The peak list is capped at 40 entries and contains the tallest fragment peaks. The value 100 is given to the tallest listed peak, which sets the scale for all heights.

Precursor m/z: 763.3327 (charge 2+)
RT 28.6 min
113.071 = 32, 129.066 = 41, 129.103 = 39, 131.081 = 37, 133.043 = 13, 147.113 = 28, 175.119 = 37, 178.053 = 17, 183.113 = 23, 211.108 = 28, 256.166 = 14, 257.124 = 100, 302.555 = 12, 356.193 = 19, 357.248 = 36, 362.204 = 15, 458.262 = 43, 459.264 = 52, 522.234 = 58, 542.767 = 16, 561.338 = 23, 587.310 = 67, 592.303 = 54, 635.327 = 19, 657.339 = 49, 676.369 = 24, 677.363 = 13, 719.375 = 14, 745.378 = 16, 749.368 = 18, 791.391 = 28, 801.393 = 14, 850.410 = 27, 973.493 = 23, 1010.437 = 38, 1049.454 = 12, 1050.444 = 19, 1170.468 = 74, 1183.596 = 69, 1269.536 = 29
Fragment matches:
  147.113 y1 +K
  362.204 y3 +NT
  522.234 y4 +C[Carbamidomethyl]
  749.368 y6 +NI
  850.410 y7 +T
  1010.437 y8 +C[Carbamidomethyl]
  1170.468 y9 +C[Carbamidomethyl]
  1269.536 y10 +V
  129.066 b2 +GA
  257.124 b3 +Q
  356.193 b4 +V
  129.103 y1-H2O
  133.043 immonium C(cam)
Interpretation: GAQVC[Carbamidomethyl]C[Carbamidomethyl]TNIC[Carbamidomethyl]NTK
P(correct): 99%
Mods: carbamidomethylation on C5, carbamidomethylation on C6 and carbamidomethylation on C10; Precursor mass error: +1.7 ppm; Bond coverage: 9 of 12; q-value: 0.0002; Measured neutral mass: 1524.651 Da

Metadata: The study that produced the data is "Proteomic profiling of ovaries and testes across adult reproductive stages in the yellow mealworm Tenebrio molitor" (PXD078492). The biological material was derived from Tenebrio molitor. Conditions of this sample: material: ovary; time: 1 days post-eclosion. Digestion of the proteins employed trypsin. Instrument: Q Exactive HF; fragmentation: HCD.